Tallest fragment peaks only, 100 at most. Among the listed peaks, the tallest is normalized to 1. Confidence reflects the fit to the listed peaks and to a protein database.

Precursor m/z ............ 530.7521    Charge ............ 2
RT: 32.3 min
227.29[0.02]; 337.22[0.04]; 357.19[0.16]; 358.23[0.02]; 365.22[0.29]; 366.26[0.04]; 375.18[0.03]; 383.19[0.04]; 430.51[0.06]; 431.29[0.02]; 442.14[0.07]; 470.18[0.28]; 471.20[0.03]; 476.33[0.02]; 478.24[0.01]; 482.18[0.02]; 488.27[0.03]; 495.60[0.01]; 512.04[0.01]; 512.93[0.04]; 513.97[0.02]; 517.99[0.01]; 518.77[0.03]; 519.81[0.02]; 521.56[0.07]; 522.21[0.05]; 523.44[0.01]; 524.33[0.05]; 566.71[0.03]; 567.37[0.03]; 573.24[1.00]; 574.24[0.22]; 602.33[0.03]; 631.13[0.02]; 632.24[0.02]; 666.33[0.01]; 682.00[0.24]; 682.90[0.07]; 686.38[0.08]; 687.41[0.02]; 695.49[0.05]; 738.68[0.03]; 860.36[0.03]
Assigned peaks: {"573.24": "y5", "686.38": "y6", "860.36": "y7", "375.18": "b3", "488.27": "b4", "357.19": "b3-H2O", "470.18": "b4-H2O", "567.37": "b5-H2O", "358.23": "b3-H2O 13C", "471.20": "b4-H2O 13C", "574.24": "y5 13C", "687.41": "y6 13C"}
Assignment: EAC(pam)IPEEAK
ID confidence: 0.75
Could also be: something unlisted (0.25)
Precursor neutral mass: 1059.490 Da

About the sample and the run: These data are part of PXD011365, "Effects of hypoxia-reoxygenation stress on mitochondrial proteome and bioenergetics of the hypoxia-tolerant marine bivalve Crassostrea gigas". Organism of origin: Magallana gigas. Sample conditions: material: gill mitochondria; extract: phosphoprotein-enriched mitochondrial proteins. The digestion used trypsin. MS/MS fragmentation: CID. Fragment tolerance: 0.5 m/z.